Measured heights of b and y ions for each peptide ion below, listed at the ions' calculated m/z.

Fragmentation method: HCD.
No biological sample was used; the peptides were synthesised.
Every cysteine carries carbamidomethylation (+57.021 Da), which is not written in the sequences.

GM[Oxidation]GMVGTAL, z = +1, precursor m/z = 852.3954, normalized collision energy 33
262.086, 100 [b3]
393.126, 39 [b4]
205.064, 31 [b2]
492.194, 18 [b5]
460.277, 13 [y5]
203.139, 12 [y2]
304.187, 6 [y3]
549.216, 4 [b6]
361.208, 4 [y4]
650.264, 3 [b7]
721.301, 3 [b8]
132.102, 2 [y1]

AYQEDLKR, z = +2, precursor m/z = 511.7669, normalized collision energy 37
788.426, 100 [y6]
660.367, 81 [y5]
175.119, 48 [y1]
416.298, 46 [y3]
531.325, 40 [y4]
235.108, 17 [b2]
303.214, 14 [y2]
476.248, 12 [y7++]
394.717, 6 [y6++]
951.489, 6 [y7]
363.166, 3 [b3]
266.166, 3 [y4++]
330.687, 1 [y5++]
492.209, 1 [b4]
607.236, 1 [b5]

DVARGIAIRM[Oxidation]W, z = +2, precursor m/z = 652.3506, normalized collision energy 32
594.837, 100 [y10++]
476.788, 88 [b9++]
612.346, 57 [b6]
796.468, 38 [b8]
215.103, 38 [b2]
683.383, 33 [b7]
550.306, 30 [b10++]
442.241, 28 [b4]
862.460, 27 [y7]
205.097, 20 [y1]
692.355, 18 [y5]
352.133, 14 [y2]
1018.561, 10 [y8]
509.784, 8 [y8++]
508.234, 8 [y3]
342.195, 6 [b7++]
286.140, 5 [b3]

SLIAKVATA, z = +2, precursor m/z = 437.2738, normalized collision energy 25
673.424, 100 [y7]
560.340, 65 [y6]
201.123, 56 [b2]
337.216, 21 [y7++]
489.303, 14 [y5]
314.207, 9 [b3]
191.103, 7 [y2]
683.445, 6 [b7]
784.493, 3 [b8]
385.245, 2 [b4]
612.408, 2 [b6]
393.758, 2 [y8++]
361.208, 1 [y4]
392.750, 1 [b8++]
262.140, 1 [y3]
513.340, 1 [b5]
786.508, 1 [y8]

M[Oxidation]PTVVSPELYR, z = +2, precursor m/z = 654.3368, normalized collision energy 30
863.462, 100 [y7]
764.394, 80 [y6]
962.531, 46 [y8]
245.095, 43 [b2]
677.362, 42 [y5]
1063.578, 36 [y9]
1160.631, 13 [y10]
445.212, 9 [b4]
339.184, 8 [y5++]
580.819, 8 [y10++]
544.280, 8 [b5]
346.143, 8 [b3]
175.119, 8 [y1]
451.266, 7 [y3]
338.182, 4 [y2]
631.312, 3 [b6]
382.701, 3 [y6++]
580.309, 1 [y4]

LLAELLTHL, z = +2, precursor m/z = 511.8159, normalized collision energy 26
796.456, 100 [y7]
227.175, 44 [b2]
725.419, 16 [y6]
596.377, 14 [y5]
909.540, 11 [y8]
483.293, 10 [y4]
370.208, 9 [y3]
269.161, 9 [y2]
298.213, 7 [b3]
427.255, 6 [b4]
455.274, 4 [y8++]
540.339, 3 [b5]
398.732, 2 [y7++]
446.269, 2 [b8++]
891.530, 1 [b8]
653.423, 1 [b6]
132.102, 1 [y1]
754.471, 1 [b7]
298.692, 1 [y5++]
363.213, 1 [y6++]

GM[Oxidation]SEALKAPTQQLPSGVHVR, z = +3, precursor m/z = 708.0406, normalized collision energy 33
751.421, 100 [y7]
376.214, 16 [y7++]
654.368, 13 [y6]
864.505, 11 [y8]
205.064, 9 [b2]
992.564, 7 [y9]
1318.723, 7 [y12]
804.392, 6 [b8]
567.336, 5 [y5]
175.119, 4 [y1]
629.808, 3 [b12++]
411.246, 3 [y3]
292.096, 3 [b3]
959.529, 3 [y18++]
759.431, 3 [y14++]
1130.551, 3 [b11]
605.260, 3 [b6]
1002.492, 2 [b10]
1389.760, 2 [y13]
815.973, 2 [y15++]
695.383, 2 [y13++]
1258.610, 2 [b12]
274.187, 2 [y2]
659.865, 2 [y12++]
421.139, 2 [b4]
565.779, 1 [b11++]
851.492, 1 [y16++]
686.350, 1 [b13++]
492.176, 1 [b5]
1120.622, 1 [y10]
432.756, 1 [y8++]
327.688, 1 [y6++]
1221.670, 1 [y11]
1371.694, 1 [b13]
510.315, 1 [y4]
916.013, 1 [y17++]
901.445, 1 [b9]

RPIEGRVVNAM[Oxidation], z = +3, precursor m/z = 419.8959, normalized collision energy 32
511.299, 100 [b9++]
166.053, 41 [y1]
546.817, 26 [b10++]
454.277, 23 [b8++]
355.209, 21 [b6++]
496.288, 15 [b4]
404.743, 12 [b7++]
237.090, 10 [y2]
367.245, 10 [b3]
254.161, 7 [b2]
553.309, 3 [b5]
1021.590, 1 [b9]

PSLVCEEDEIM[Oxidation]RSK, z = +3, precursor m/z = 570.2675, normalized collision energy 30
806.371, 100 [y13++]
656.779, 78 [y10++]
706.313, 75 [y11++]
185.092, 55 [b2]
762.855, 49 [y12++]
147.113, 43 [y1]
298.176, 31 [b3]
537.281, 26 [y4]
779.408, 26 [y6]
894.435, 22 [y7]
650.365, 21 [y5]
397.245, 20 [b4]
1023.478, 16 [y8]
557.275, 15 [b5]
447.721, 14 [y7++]
686.318, 13 [b6]
325.686, 10 [y5++]
930.387, 10 [b8]
390.246, 9 [y3]
1059.430, 8 [b9]
815.360, 7 [b7]
234.145, 6 [y2]

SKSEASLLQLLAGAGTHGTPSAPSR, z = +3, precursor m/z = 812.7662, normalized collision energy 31
216.134, 100 [b2]
614.326, 77 [y6]
1111.082, 56 [y23++]
772.395, 54 [y8]
867.468, 47 [y18++]
1266.619, 38 [y14]
1195.581, 37 [y13]
967.526, 37 [y20++]
690.355, 37 [y15++]
810.926, 35 [y17++]
633.813, 35 [y14++]
1067.523, 35 [y11]
598.294, 35 [y13++]
359.204, 34 [y3]
455.230, 30 [y9++]
746.897, 28 [y16++]
432.209, 25 [b4]
1003.045, 25 [y21++]
816.446, 24 [b8]
909.454, 23 [y9]
503.246, 21 [b5]
703.362, 21 [b7]
715.373, 19 [y7]
944.505, 18 [b9]
303.166, 18 [b3]
175.119, 16 [y1]
911.987, 15 [b19++]
924.010, 15 [y19++]
1379.703, 15 [y15]
534.265, 13 [y11++]
1004.029, 13 [b21++]
1057.589, 13 [b10]
1492.787, 11 [y16]
590.278, 11 [b6]
1138.560, 10 [y12]
569.784, 10 [y12++]
1010.501, 9 [y10]
832.952, 9 [b17++]
1170.673, 8 [b11]
861.463, 6 [b18++]
472.756, 6 [b9++]
529.298, 6 [b10++]
649.869, 5 [b13++]
430.241, 4 [y4]

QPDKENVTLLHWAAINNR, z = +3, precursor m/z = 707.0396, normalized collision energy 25
658.363, 100 [y6]
844.442, 95 [y7]
491.254, 67 [y8++]
587.326, 45 [y5]
981.501, 34 [y8]
825.939, 25 [y14++]
516.289, 18 [y4]
547.796, 16 [y9++]
889.987, 15 [y15++]
654.862, 15 [y11++]
947.500, 15 [y16++]
638.338, 12 [b11++]
403.205, 12 [y3]
761.418, 11 [y13++]
604.338, 6 [y10++]
704.396, 6 [y12++]
1094.585, 6 [y9]
175.119, 5 [y1]
731.378, 4 [b12++]
422.725, 4 [y7++]
226.119, 3 [b2]

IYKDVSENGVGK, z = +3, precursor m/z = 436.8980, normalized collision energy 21
598.301, 100 [y11++]
516.770, 42 [y10++]
474.267, 14 [y5]
603.310, 9 [y6]
690.342, 8 [y7]
360.224, 8 [y4]
904.437, 8 [y9]
204.134, 7 [y2]
418.213, 6 [b7++]
277.155, 6 [b2]
619.345, 5 [b5]
706.377, 4 [b6]
345.674, 2 [y7++]
353.692, 2 [b6++]
835.420, 2 [b7]
520.277, 2 [b4]
147.113, 2 [y1]
395.209, 1 [y8++]
303.203, 1 [y3]
789.410, 1 [y8]
310.176, 1 [b5++]

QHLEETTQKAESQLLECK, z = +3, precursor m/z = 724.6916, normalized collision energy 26
953.975, 100 [y16++]
897.433, 64 [y15++]
307.143, 40 [y2]
1077.525, 39 [y9]
877.445, 30 [y7]
1006.487, 27 [y8]
832.912, 25 [y14++]
768.390, 24 [y13++]
266.125, 22 [b2]
549.270, 20 [y4]
436.186, 18 [y3]
662.354, 14 [y5]
790.413, 12 [y6]
379.209, 11 [b3]
603.313, 10 [y10++]
147.113, 9 [y1]
539.266, 9 [y9++]
717.867, 9 [y12++]
738.342, 9 [b6]
1205.620, 9 [y10]
691.831, 3 [b12++]
583.794, 3 [b10++]
839.389, 3 [b7]
967.448, 3 [b8]
648.315, 3 [b11++]
812.402, 3 [b14++]
667.343, 3 [y11++]
439.226, 2 [y7++]
868.944, 2 [b15++]
508.251, 2 [b4]

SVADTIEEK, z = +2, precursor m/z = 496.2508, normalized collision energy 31
805.394, 100 [y7]
187.108, 37 [b2]
147.113, 20 [y1]
734.357, 19 [y6]
619.330, 15 [y5]
258.145, 12 [b3]
276.155, 7 [y2]
405.198, 7 [y3]
518.282, 5 [y4]